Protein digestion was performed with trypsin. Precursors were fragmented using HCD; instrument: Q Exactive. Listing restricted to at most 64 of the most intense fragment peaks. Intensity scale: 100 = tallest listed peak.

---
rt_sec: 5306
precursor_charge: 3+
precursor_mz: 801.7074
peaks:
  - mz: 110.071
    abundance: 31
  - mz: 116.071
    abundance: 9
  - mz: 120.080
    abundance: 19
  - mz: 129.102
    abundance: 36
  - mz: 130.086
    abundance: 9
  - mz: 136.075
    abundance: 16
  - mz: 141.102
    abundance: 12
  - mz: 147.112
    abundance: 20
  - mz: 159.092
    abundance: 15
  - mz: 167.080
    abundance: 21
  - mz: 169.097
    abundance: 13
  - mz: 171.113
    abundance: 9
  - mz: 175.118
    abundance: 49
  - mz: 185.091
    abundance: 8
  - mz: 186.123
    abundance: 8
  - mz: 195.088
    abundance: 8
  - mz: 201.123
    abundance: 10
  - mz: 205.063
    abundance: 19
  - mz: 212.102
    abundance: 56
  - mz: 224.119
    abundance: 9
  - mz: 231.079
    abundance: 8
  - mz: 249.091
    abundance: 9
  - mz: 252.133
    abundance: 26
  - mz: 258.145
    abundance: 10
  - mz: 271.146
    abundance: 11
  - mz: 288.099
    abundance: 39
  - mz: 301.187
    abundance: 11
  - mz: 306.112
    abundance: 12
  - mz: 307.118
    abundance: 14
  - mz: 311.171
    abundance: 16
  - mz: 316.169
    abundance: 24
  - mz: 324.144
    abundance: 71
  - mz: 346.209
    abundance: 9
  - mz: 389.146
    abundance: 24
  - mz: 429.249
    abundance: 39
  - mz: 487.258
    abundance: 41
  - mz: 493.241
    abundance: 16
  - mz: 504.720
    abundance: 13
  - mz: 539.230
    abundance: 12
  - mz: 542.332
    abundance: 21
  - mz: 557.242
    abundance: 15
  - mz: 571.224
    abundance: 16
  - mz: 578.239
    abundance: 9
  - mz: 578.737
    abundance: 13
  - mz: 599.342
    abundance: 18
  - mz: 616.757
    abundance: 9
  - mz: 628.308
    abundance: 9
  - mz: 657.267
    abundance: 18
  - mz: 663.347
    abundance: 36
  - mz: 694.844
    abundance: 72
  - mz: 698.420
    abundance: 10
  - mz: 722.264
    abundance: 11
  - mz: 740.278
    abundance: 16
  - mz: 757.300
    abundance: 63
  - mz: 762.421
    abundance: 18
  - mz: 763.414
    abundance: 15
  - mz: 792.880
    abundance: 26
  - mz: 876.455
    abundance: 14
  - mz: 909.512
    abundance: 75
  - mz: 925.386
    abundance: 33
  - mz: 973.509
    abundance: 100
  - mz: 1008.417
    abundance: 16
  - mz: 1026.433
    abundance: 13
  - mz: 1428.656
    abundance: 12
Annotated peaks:
m/z 147.112: y1 +K
m/z 346.209: y3 +AQ
m/z 493.241: y4 +M[Oxidation]
m/z 663.347: y6 +GL
m/z 762.421: y7 +V
m/z 876.455: y8 +N
m/z 973.509: y9 +P
m/z 487.258: y9 2+
m/z 324.144: b2 +WH
m/z 757.300: b6
m/z 925.386: b8 +PA
m/z 1026.433: b9 +T
m/z 129.102: y1-H2O
m/z 130.086: y1-NH3
m/z 258.145: y2-NH3
m/z 698.420: y7-CH4SO
m/z 909.512: y9-CH4SO
m/z 740.278: b6-NH3
m/z 1008.417: b9-H2O
m/z 504.720: b9-H2O 2+
m/z 578.239: b10-H2O 2+
m/z 657.267: b12-H2O 2+
m/z 141.102: internal-PA-CO
m/z 169.097: internal-PA
m/z 171.113: internal-GL
m/z 195.088: internal-HG
m/z 201.123: internal-TV
m/z 205.063: internal-M[Oxidation]G
m/z 212.102: internal-PN
m/z 231.079: internal-TM[Oxidation]-H2O
m/z 249.091: internal-TM[Oxidation]
m/z 288.099: internal-TM[Oxidation]G-H2O
m/z 306.112: internal-TM[Oxidation]G
m/z 311.171: internal-VPN
m/z 628.308: internal-PNVGLM[Oxidation]
m/z 110.071: immonium H
m/z 120.080: immonium F
m/z 159.092: immonium W
m/z 578.737: b10-H2O 2+ isotope
Interpretation: WHGNFDPATM[Oxidation]GTVPNVGLM[Oxidation]AQK
Conf.: 0.99
Modifications: oxidation on M10 and oxidation on M19; Monoisotopic mass: 2402.1147 Da; Bonds covered: 11 of 21; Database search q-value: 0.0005; Measured neutral mass: 2402.100 Da; Stretches of unproven order: W1-H2, G3-D6, P7-A8, M10-V13, G17-L18, A20-Q21